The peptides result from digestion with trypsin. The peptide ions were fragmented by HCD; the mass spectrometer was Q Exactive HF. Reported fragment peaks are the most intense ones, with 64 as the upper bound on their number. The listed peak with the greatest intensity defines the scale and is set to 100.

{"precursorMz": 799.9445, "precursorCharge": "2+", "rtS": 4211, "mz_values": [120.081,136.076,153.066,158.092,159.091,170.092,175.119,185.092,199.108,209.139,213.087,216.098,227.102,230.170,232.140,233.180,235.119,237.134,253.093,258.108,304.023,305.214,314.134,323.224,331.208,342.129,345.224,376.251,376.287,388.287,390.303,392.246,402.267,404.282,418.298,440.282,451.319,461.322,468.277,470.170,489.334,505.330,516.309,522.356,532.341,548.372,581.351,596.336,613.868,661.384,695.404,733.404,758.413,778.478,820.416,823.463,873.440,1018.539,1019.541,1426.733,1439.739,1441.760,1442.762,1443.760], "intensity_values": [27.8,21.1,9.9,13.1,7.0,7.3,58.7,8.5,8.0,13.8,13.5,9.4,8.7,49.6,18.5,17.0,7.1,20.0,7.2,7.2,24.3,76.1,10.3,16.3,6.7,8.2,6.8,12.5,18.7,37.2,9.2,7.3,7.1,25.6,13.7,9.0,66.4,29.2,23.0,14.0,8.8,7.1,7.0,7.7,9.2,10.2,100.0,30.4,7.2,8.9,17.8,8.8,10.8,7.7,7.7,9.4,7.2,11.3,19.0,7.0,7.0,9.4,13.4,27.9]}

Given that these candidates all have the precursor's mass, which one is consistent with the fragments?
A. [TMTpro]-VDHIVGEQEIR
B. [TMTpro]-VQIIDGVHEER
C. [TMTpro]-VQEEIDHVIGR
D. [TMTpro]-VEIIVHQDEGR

[TMTpro]-VQEEIDHVIGR, choice C. Matched b and y ions stand at 2 for A, 3 for B, 8 for C and 3 for D.

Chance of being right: 99%
Fragment assignments: y5 (581.35), intact tag (305.21), y1 (175.12), b1 (404.28), a1 (376.29), y2 (232.14), y1-NH3 (158.09), b6 (1018.54), b2 (532.34), b3 (661.38), y3 (345.22)